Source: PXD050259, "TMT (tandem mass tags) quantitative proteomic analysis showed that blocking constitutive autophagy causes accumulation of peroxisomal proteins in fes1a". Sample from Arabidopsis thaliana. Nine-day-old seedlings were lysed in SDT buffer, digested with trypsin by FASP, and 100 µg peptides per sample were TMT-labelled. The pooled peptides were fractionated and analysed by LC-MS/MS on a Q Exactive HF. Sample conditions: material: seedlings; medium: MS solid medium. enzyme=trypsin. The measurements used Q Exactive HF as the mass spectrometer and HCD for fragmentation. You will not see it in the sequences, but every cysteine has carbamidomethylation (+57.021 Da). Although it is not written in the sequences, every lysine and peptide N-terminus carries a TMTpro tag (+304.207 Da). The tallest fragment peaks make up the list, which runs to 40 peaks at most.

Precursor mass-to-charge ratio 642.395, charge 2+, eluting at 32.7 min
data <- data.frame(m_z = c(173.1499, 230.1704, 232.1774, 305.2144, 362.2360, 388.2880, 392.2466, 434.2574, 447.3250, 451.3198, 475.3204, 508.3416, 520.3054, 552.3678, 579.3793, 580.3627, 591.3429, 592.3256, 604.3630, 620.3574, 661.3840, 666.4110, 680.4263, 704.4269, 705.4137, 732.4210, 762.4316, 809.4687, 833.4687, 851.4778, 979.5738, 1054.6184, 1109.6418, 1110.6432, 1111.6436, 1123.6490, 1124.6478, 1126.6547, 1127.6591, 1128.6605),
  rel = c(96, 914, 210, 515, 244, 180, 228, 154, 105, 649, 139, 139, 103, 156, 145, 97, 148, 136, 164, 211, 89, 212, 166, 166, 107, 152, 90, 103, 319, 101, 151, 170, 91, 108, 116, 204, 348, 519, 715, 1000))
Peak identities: {"451.3198": "y1", "552.3678": "y2", "680.4263": "y4", "809.4687": "y5", "362.2360": "b1", "475.3204": "b2", "604.3630": "b3", "661.3840": "b4", "732.4210": "b5", "833.4687": "b6", "447.3250": "a2", "704.4269": "a5", "305.2144": "intact tag"}
Leading candidate: GIEGATK (0.99)
Monoisotopic mass: 1282.7742 Da
Matched intensity: 31%
Neutral mass: 1282.775 Da